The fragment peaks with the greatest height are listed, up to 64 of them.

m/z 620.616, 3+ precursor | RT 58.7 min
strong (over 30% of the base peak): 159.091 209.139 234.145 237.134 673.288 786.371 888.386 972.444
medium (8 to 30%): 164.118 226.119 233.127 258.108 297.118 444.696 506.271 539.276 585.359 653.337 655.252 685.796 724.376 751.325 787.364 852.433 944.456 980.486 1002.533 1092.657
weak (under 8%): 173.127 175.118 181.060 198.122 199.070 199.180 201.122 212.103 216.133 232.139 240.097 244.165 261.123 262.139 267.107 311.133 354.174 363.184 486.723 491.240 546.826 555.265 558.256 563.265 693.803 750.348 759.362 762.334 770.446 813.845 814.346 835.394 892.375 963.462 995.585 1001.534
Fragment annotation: 159.09: Imm-W | 216.13: y2-H2O | 234.15: y2 | 240.10: int(QE-H2O) | 258.11: int(QE) | 267.11: int(HE) | 363.18: y3 | 444.70: y7 2+ | 486.72: b8 2+ | 491.24: y4 | 555.27: b9 2+ | 558.26: b5 | 673.29: b6 | 751.33: y6 | 786.37: b7 | 813.85: b13 2+ | 814.35: b13 2+ isotope | 888.39: y7 | 944.46: a8 | 972.44: b8
Interpretation: TREGNDLWHEMQESK
Probability correct: 99%
Modifications: none | Elemental formula: C77H118N24O28S | Bonds covered: 8 of 14 | Order taken from the database: T1-N5, E10-M11, S14-K15

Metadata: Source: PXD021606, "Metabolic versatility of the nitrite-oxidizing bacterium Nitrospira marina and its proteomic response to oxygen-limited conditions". Organism: Nitrospira marina Nb-295. The sample: strain: Nb-295; material: cells. Digestion of the proteins employed trypsin. The instrument in this experiment was Q Exactive.